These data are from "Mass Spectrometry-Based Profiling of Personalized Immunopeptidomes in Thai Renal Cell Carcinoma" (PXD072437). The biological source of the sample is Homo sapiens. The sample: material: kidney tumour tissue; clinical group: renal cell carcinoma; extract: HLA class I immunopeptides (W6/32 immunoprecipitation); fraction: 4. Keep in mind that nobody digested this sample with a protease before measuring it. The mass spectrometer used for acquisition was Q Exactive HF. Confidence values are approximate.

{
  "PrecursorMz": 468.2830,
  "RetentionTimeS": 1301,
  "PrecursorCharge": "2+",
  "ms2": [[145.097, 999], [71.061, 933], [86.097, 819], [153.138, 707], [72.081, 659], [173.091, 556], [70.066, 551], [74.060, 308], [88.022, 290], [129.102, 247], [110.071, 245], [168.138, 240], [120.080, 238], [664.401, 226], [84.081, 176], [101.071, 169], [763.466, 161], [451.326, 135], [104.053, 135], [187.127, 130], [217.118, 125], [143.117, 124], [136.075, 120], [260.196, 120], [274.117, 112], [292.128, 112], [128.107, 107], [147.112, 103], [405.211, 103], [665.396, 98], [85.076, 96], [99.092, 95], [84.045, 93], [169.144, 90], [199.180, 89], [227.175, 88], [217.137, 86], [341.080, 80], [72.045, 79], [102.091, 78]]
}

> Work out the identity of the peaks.
y1: 147.112
y2: 260.196
y6: 664.401
y7: 763.466
b2: 173.091
y1-H2O: 129.102
a1: 74.060
a2: 145.097
int. IL-CO: 199.180
int. IL: 227.175
int. GSF-H2O: 274.117
int. GSF: 292.128
int. GSFI: 405.211
Imm-V: 72.081
Imm-K-NH3: 84.081
Imm-L/I: 86.097
Imm-F: 120.080

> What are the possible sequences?
TAVGSFILK [secure]